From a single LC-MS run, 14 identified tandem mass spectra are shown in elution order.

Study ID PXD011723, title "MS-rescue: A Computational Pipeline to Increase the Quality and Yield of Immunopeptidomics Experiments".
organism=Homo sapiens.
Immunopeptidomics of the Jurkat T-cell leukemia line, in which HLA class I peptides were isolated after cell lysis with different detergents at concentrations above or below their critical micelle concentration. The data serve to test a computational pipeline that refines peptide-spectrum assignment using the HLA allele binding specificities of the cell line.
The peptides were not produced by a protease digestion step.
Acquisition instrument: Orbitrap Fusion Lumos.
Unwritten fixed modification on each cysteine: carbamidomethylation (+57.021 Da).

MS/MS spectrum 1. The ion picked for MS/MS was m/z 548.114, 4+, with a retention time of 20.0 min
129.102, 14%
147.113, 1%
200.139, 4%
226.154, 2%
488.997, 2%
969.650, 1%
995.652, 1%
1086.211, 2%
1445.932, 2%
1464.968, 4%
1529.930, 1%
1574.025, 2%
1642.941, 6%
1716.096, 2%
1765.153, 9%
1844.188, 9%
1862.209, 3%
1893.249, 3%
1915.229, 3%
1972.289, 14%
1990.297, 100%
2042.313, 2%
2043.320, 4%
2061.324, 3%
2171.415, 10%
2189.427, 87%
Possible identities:
- AKPKTAKPKAAKPKKAAAKKK: firm, 99%
Modifications: none
Molecular formula: C100H185N31O23
Monoisotopic mass: 2188.4260 Da
Backbone bonds with an ion: 10 of 20
Species: Homo sapiens
Fragment annotation: y(19) = 1990.297; precursor = 2189.427; y(1)-18 = 129.102; y(19)-18 = 1972.289; y(17) = 1765.153; b(20) = 2043.320; y(14) = 1464.968; b(2) = 200.139; y(18) = 1893.249; b(19) = 1915.229; b(17) = 1716.096; b(14) = 1445.932; b(15) = 1574.025; y(14)^3 = 488.997; int. KP = 226.154; y(9) = 969.650; y(19)^2 = 995.652; y(1) = 147.113

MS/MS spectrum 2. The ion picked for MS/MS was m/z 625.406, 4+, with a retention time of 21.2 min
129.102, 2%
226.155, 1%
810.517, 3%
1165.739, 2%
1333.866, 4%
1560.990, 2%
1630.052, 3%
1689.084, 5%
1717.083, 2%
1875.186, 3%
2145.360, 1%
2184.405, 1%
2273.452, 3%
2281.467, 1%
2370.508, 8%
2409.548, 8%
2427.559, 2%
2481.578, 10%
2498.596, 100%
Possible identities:
- KPKKATKSPAKPKAVKPKAAKPKA: good, 90%
Modifications: none
Molecular formula: C115H208N34O27
Monoisotopic mass: 2497.5948 Da
Backbone bonds with an ion: 11 of 23
Species: Homo sapiens
Fragment annotation: precursor = 2498.596; y(23) = 2370.508; b(23) = 2409.548; b(16) = 1689.084; y(13) = 1333.866; y(16) = 1630.052; y(8) = 810.517; y(22) = 2273.452; y(17) = 1717.083; b(11) = 1165.739; b(15) = 1560.990; b(21) = 2184.405; b(22) = 2281.467; b(2) = 226.155; y(21) = 2145.360

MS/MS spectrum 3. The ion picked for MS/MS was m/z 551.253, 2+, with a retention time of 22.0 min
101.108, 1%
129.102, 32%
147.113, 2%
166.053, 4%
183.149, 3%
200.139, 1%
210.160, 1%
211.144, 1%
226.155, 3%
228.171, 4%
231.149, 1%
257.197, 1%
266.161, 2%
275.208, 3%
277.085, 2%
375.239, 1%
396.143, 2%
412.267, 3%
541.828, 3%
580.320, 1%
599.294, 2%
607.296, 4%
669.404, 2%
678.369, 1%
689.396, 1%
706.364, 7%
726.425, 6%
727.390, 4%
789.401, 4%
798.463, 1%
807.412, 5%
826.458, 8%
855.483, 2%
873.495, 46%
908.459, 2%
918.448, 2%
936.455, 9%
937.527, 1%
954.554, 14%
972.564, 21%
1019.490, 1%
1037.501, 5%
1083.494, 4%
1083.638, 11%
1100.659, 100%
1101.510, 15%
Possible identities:
- SPRHEVTEM[+15.9949]: good, 90%
Modifications: oxidation on M9
Molecular formula: C44H72N14O17S
Monoisotopic mass: 1100.4921 Da
Backbone bonds with an ion: 4 of 8
Fragment annotation: b(8) = 936.455; b(6) = 706.364; b(7) = 807.412; y(1) = 166.053; b(5) = 607.296; b(7)-18 = 789.401; b(8)-18 = 918.448; y(2)-18 = 277.085; y(3) = 396.143; a(8) = 908.459; a(6) = 678.369
Probable second peptide in the scan: KVFGGTVHKK (2+), giving y(1) = 147.113; b(2) = 228.171; y(2) = 275.208; b(3) = 375.239; y(3) = 412.267; y(6) = 669.404; b(7) = 689.396; y(7) = 726.425; b(8) = 826.458; y(8) = 873.495; b(9) = 954.554; y(9) = 972.564

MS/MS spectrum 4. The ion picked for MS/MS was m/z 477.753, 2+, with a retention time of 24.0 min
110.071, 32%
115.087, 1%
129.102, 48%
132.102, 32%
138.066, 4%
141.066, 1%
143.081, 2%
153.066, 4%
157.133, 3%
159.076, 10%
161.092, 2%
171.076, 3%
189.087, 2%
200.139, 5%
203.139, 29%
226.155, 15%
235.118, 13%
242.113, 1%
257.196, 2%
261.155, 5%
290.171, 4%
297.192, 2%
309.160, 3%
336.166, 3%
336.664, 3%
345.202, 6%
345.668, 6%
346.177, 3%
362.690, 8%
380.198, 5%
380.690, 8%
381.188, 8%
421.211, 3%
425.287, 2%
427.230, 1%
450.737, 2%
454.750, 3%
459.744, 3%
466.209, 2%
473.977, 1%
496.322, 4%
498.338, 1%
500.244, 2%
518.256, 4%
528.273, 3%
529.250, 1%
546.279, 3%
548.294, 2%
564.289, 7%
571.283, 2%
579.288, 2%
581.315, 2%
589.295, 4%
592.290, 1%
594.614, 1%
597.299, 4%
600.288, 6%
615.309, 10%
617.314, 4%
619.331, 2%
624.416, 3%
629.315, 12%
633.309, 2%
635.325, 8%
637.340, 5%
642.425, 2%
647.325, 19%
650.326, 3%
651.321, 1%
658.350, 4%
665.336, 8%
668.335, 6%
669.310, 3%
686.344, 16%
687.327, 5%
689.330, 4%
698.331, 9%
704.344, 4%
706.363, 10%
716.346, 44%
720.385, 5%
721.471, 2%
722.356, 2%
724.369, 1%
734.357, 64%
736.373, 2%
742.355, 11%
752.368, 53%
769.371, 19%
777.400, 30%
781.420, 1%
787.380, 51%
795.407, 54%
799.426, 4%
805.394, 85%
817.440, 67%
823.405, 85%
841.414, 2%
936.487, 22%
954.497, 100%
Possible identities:
- HPKGGSTSAL: firm, 98%
Modifications: none
Molecular formula: C40H67N13O14
Monoisotopic mass: 953.4930 Da
Backbone bonds with an ion: 7 of 9
Species: Homo sapiens
Fragment annotation: precursor = 954.497; b(9)-18 = 805.394; b(9) = 823.405; y(9) = 817.440; b(8)-18 = 734.357; a(9) = 795.407; b(8) = 752.368; Imm-H = 110.071; y(1) = 132.102; y(2) = 203.139; b(7)-18 = 647.325; int. PK = 226.155; b(2) = 235.118; int. SA = 159.076; b(7) = 665.336; b(6) = 564.289; b(3)-18 = 345.202; y(8) = 720.385; a(7) = 637.340; y(3) = 290.171; y(9)-18 = 799.426; int. PKGGST = 528.273; int. ST-18 = 171.076; b(6)-18 = 546.279; int. ST = 189.087; int. ST-28 = 161.092; a(8) = 724.369; int. PKGGS = 427.230; y(7) = 592.290; int. SA-18 = 141.066

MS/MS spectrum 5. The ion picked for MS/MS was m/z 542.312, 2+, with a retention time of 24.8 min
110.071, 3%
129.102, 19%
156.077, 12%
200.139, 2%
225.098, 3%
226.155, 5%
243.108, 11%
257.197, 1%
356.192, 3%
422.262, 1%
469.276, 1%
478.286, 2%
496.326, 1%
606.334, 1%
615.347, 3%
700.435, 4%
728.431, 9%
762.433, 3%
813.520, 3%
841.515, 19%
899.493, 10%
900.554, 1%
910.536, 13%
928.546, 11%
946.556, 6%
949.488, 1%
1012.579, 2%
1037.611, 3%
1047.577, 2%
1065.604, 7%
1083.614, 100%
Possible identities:
- ALHRHILSH: firm, 99%
Modifications: none
Molecular formula: C48H78N18O11
Monoisotopic mass: 1082.6097 Da
Backbone bonds with an ion: 8 of 8
Species: Homo sapiens
Fragment annotation: precursor = 1083.614; b(7) = 841.515; b(8)-18 = 910.536; y(1) = 156.077; b(8) = 928.546; y(2) = 243.108; y(7) = 899.493; b(6) = 728.431; a(6) = 700.435; a(7) = 813.520; y(3) = 356.192; Imm-H = 110.071; b(5) = 615.347; y(2)-18 = 225.098; y(6) = 762.433; y(8) = 1012.579; b(4) = 478.286; a(8) = 900.554; y(4) = 469.276; y(5) = 606.334

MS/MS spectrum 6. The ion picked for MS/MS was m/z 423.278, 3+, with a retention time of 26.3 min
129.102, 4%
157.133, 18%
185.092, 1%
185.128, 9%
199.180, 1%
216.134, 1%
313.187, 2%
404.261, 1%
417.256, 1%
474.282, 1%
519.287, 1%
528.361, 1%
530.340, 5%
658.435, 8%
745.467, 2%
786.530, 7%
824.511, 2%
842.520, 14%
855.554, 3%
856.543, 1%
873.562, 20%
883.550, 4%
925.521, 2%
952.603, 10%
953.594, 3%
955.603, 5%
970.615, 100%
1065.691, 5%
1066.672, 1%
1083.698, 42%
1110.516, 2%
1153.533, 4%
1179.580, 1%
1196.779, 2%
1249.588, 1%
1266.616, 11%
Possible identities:
- AIIPSKKLRNK: firm, 99%
Modifications: none
Molecular formula: C57H106N18O14
Monoisotopic mass: 1266.8136 Da
Backbone bonds with an ion: 8 of 10
Species: Homo sapiens
Fragment annotation: y(8) = 970.615; y(9) = 1083.698; y(7) = 873.562; a(2) = 157.133; y(8)-18 = 952.603; b(2) = 185.128; y(5) = 658.435; y(6) = 786.530; y(4) = 530.340; y(9)-18 = 1065.691; y(1)-18 = 129.102; y(8)-17 = 953.594; y(7)-18 = 855.554; y(10) = 1196.779; int. PSK = 313.187; y(3) = 417.256; int. SK = 216.134; y(7)-17 = 856.543; int. PS = 185.092; y(9)-17 = 1066.672

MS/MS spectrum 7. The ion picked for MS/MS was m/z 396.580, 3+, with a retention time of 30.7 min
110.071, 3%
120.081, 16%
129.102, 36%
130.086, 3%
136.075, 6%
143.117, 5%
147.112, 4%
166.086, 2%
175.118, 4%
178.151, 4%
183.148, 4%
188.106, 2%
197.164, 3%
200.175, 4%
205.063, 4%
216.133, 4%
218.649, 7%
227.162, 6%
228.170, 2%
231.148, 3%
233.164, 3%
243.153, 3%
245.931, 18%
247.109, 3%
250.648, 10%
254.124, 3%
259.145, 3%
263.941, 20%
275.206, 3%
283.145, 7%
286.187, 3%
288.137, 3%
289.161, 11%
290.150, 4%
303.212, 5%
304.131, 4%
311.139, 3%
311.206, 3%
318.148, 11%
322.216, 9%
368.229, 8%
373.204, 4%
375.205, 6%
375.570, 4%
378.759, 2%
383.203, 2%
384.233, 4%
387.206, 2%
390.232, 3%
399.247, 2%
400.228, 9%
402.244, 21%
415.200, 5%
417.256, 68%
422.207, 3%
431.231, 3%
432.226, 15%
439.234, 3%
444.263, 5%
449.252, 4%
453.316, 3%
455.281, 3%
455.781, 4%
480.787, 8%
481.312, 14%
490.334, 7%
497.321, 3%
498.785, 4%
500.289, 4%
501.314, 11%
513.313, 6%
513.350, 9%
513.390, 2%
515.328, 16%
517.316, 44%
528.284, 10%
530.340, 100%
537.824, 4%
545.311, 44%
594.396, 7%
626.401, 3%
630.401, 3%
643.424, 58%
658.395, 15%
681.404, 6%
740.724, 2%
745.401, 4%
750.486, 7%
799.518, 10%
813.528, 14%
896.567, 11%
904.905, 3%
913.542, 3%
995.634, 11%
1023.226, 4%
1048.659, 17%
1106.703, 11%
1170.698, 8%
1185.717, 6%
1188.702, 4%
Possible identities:
- KVM[+15.9949]GILINRK: firm, 99%
Modifications: oxidation on M3
Molecular formula: C52H98N16O13S
Monoisotopic mass: 1186.7220 Da
Backbone bonds with an ion: 8 of 9
Species: Homo sapiens
Fragment annotation: y(4) = 530.340; y(3) = 417.256; y(5) = 643.424; b(5) = 545.311; a(5) = 517.316; y(1)-18 = 129.102; b(6) = 658.395; b(4) = 432.226; y(7) = 813.528; b(5)-64 = 481.312; y(9)-64 = 995.634; y(8)-64 = 896.567; int. M[+15.9949]GI = 318.148; b(5)-17 = 528.284; y(3)-17 = 400.228; y(5)^2 = 322.216; y(8)^2 = 480.787; b(4)-64 = 368.229; b(6)-64 = 594.396; y(4)-17 = 513.313; b(3) = 375.205; y(2) = 303.212; b(4)-17 = 415.200; int. VM[+15.9949]G = 304.131; int. M[+15.9949]G = 205.063; int. INR = 384.233; a(2) = 200.175; y(1) = 147.112; a(6) = 630.401; int. VM[+15.9949] = 247.109; y(1)-17 = 130.086; y(5)-17 = 626.401; int. LINR = 497.321; int. M[+15.9949]GIL = 431.231; y(2)-17 = 286.187; b(3)-64 = 311.206; y(3)-18 = 399.247; y(6)^2 = 378.759; b(3)^2 = 188.106; b(2) = 228.170

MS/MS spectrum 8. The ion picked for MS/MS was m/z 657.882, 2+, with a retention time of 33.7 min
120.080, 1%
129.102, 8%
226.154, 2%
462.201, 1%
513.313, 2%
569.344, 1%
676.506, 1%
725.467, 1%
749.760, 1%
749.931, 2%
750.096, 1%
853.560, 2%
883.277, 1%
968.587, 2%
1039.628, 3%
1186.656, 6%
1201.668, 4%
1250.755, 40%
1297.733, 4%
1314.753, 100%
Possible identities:
- KM[+15.9949]ADKVLPQRI: good, 90%
Modifications: oxidation on M2
Molecular formula: C57H103N17O16S
Monoisotopic mass: 1313.7489 Da
Backbone bonds with an ion: 6 of 10
Species: Homo sapiens
Fragment annotation: precursor = 1314.753; y(10) = 1186.656; y(9) = 1039.628; y(4) = 513.313; y(7) = 853.560; y(8) = 968.587; y(6) = 725.467; b(4) = 462.201

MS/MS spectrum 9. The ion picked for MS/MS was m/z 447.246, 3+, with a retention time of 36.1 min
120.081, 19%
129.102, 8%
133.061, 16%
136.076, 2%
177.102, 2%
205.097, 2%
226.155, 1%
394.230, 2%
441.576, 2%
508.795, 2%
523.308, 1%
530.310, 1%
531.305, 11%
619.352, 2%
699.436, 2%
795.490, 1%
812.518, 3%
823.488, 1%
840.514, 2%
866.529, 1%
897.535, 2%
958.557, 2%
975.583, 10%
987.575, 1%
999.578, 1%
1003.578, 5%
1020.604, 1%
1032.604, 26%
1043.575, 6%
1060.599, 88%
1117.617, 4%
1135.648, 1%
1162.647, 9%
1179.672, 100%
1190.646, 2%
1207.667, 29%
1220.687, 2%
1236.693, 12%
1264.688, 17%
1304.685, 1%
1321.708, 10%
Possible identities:
- KRQGRTLYGFGG: good, 90%
Modifications: none
Molecular formula: C59H94N20O16
Monoisotopic mass: 1338.7157 Da
Backbone bonds with an ion: 5 of 11
Species: Homo sapiens
Fragment annotation: a(10) = 1179.672; b(9) = 1060.599; b(10) = 1207.667; a(9) = 1032.604; Imm-F = 120.081; b(11) = 1264.688; y(2) = 133.061; a(11) = 1236.693; a(8) = 975.583; b(9)-17 = 1043.575; b(8) = 1003.578; a(7) = 812.518; b(7) = 840.514; Imm-Y = 136.076; b(10)-17 = 1190.646; int. GF = 205.097; int. GF-28 = 177.102; b(7)-17 = 823.488

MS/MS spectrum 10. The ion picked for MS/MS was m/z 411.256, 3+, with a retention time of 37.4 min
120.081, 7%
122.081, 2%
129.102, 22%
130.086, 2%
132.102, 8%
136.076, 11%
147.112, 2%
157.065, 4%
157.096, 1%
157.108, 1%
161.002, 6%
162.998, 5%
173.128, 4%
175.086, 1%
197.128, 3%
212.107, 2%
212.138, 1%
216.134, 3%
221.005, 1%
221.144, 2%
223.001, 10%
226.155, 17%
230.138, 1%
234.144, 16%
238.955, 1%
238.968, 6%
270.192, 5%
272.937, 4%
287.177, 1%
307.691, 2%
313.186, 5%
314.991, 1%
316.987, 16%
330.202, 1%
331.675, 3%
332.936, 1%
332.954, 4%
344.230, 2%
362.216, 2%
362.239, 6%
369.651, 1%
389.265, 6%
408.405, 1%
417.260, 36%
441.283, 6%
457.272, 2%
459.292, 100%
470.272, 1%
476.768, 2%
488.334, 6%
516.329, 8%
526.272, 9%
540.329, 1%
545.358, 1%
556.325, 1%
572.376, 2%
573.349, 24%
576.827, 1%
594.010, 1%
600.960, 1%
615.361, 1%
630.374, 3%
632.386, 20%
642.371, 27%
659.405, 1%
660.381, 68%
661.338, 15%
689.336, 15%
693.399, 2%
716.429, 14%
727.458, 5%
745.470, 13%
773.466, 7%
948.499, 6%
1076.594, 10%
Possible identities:
- RLFVGSIPKSK: firm, 99%
Modifications: none
Molecular formula: C57H98N16O14
Monoisotopic mass: 1230.7448 Da
Backbone bonds with an ion: 9 of 10
Species: Homo sapiens
Fragment annotation: y(4) = 459.292; b(6) = 660.381; b(3) = 417.260; b(6)-18 = 642.371; b(5) = 573.349; y(1)-18 = 129.102; a(6) = 632.386; int. PK = 226.155; y(2) = 234.144; y(7) = 716.429; a(7) = 745.470; b(4) = 516.329; Imm-F = 120.081; b(7) = 773.466; a(4) = 488.334; y(3) = 362.239; y(4)-18 = 441.283; a(3) = 389.265; int. PKS = 313.186; b(2) = 270.192; y(2)-18 = 216.134; y(1) = 147.112; y(1)-17 = 130.086; y(5) = 572.376; y(3)-18 = 344.230; y(4)-18^2 = 221.144; y(6) = 659.405; b(5)-17 = 556.325; a(5) = 545.358; b(5)^2 = 287.177; int. VG = 157.096

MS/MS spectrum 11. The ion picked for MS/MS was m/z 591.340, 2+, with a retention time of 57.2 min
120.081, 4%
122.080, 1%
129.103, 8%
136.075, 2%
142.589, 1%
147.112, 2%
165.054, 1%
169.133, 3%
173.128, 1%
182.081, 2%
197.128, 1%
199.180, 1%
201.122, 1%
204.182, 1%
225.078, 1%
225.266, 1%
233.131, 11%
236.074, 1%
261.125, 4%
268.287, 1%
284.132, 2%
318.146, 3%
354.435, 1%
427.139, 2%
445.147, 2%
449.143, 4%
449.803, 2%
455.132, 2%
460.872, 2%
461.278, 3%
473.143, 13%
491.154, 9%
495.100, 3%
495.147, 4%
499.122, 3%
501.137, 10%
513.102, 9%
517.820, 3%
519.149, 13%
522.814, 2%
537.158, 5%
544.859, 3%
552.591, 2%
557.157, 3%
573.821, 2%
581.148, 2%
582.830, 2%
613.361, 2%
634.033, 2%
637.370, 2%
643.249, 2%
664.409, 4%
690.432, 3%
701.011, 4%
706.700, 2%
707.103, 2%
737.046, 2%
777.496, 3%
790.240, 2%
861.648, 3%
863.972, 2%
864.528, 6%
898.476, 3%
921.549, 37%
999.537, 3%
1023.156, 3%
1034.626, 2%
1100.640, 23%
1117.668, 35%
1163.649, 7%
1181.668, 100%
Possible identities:
- M[+15.9949]LGSLLRTFK: firm, 99%
Modifications: oxidation on M1
Molecular formula: C53H92N14O14S
Monoisotopic mass: 1180.6638 Da
Backbone bonds with an ion: 6 of 9
Species: Homo sapiens
Fragment annotation: precursor = 1181.668; y(8) = 921.549; a(2) = 233.131; y(1)-18 = 129.103; y(7) = 864.528; Imm-F = 120.081; b(2) = 261.125; y(5) = 664.409; y(6) = 777.496; b(3) = 318.146; y(8)^2 = 461.278; y(9)^2 = 517.820; y(9) = 1034.626; precursor-17^2 = 582.830; y(1) = 147.112; b(2)-64 = 197.128

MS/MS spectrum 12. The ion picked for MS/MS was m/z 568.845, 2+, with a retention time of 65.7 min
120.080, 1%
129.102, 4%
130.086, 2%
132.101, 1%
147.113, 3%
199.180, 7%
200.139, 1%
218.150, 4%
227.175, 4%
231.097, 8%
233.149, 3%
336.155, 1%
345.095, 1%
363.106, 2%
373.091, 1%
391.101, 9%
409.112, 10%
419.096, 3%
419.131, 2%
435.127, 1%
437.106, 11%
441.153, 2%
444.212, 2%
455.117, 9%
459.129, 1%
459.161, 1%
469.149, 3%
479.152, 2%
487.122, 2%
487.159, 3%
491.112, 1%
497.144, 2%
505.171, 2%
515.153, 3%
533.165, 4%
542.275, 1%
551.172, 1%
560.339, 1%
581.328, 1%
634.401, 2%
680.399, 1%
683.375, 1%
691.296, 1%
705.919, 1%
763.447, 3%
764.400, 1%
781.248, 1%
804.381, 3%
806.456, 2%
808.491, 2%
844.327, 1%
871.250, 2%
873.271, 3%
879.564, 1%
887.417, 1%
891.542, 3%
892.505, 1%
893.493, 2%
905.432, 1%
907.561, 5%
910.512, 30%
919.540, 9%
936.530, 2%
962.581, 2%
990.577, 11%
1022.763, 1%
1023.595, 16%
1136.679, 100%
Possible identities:
- LLFERFIAK: firm, 99%
Modifications: none
Molecular formula: C56H89N13O12
Monoisotopic mass: 1135.6754 Da
Backbone bonds with an ion: 7 of 8
Species: Homo sapiens
Fragment annotation: precursor = 1136.679; y(7) = 910.512; y(8) = 1023.595; b(8) = 990.577; b(7) = 919.540; a(2) = 199.180; y(1)-18 = 129.102; y(2) = 218.150; b(2) = 227.175; a(7) = 891.542; y(6) = 763.447; y(1) = 147.113; b(6) = 806.456; y(5) = 634.401; y(7)-17 = 893.493; y(1)-17 = 130.086; a(8) = 962.581; y(7)-18 = 892.505; y(2)-18 = 200.139; Imm-F = 120.080

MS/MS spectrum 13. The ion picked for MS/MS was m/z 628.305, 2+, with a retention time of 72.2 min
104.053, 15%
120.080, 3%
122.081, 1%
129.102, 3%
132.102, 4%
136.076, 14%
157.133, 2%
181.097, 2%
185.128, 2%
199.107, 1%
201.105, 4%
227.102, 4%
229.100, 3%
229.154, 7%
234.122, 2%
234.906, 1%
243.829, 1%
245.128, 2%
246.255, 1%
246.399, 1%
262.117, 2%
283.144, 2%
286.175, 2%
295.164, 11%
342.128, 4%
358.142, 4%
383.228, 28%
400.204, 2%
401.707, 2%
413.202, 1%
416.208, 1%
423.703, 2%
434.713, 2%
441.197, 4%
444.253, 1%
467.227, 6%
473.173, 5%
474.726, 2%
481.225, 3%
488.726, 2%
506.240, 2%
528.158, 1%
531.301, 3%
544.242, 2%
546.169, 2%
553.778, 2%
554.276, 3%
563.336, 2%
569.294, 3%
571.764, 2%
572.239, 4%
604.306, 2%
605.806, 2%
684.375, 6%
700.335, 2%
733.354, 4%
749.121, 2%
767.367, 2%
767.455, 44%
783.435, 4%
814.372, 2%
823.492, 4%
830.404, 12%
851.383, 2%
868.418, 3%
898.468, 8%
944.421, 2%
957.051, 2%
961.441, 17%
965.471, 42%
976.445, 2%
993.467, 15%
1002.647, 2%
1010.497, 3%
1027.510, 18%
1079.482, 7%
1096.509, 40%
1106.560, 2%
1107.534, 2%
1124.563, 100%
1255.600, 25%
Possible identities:
- MPEDVKNFYL: firm, 99%
Modifications: none
Molecular formula: C58H86N12O17S
Monoisotopic mass: 1254.5955 Da
Backbone bonds with an ion: 9 of 9
Species: Homo sapiens
Fragment annotation: y(9) = 1124.563; precursor = 1255.600; y(8) = 1027.510; b(8) = 961.441; Imm-M = 104.053; Imm-Y = 136.076; y(2) = 295.164; y(7) = 898.468; y(5) = 684.375; b(4) = 473.173; a(2) = 201.105; y(6) = 783.435; int. PEDV = 441.197; y(1) = 132.102; b(3) = 358.142; int. PED = 342.128; int. PE = 227.102; b(5) = 572.239; Imm-F = 120.080; b(8)^2 = 481.225; y(9)-17^2 = 554.276; b(2) = 229.100; int. PEDVK = 569.294; y(8)-17 = 1010.497; b(6) = 700.335; y(9)-17 = 1107.534; y(9)-18 = 1106.560; b(7) = 814.372; b(8)-17 = 944.421; int. NF = 262.117; a(5) = 544.242; int. NF-28 = 234.122; y(9)-18^2 = 553.778; int. PE-28 = 199.107

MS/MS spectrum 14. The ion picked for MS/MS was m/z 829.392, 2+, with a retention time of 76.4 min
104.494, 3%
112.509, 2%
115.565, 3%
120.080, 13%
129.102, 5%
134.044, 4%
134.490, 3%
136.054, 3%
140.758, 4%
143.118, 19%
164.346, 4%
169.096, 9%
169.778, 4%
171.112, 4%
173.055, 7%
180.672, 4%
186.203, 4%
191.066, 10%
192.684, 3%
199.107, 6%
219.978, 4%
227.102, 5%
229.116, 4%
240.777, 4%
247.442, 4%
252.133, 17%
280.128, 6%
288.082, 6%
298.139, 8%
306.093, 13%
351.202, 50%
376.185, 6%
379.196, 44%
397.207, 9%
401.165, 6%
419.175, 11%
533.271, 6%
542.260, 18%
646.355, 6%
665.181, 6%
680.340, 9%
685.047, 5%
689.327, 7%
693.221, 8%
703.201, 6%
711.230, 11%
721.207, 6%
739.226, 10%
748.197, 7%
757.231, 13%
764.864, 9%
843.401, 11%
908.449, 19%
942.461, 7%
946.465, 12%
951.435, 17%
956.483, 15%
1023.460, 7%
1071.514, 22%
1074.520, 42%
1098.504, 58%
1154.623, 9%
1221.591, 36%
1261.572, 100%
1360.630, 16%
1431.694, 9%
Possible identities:
- EPAVYFKEQFLDGD: firm, 99%
Modifications: none
Molecular formula: C77H108N16O25
Monoisotopic mass: 1656.7672 Da
Backbone bonds with an ion: 10 of 13
Species: Homo sapiens
Fragment annotation: y(10) = 1261.572; y(9) = 1098.504; b(4)-18 = 379.196; b(9)-18 = 1074.520; b(10)-18 = 1221.591; int. AV-28 = 143.118; b(5)-18 = 542.260; y(8) = 951.435; y(11) = 1360.630; Imm-F = 120.080; y(3) = 306.093; b(8)-18 = 946.465; y(4) = 419.175; y(2) = 191.066; y(13)^2 = 764.864; b(4) = 397.207; int. PA = 169.096; b(3) = 298.139; b(6)-18 = 689.327; y(2)-18 = 173.055; int. FLD = 376.185; y(4)-18 = 401.165; a(2) = 199.107; b(3)-18 = 280.128; y(3)-18 = 288.082; int. FKEQ = 533.271; b(2) = 227.102; int. LD = 229.116; int. AV = 171.112; y(1) = 134.044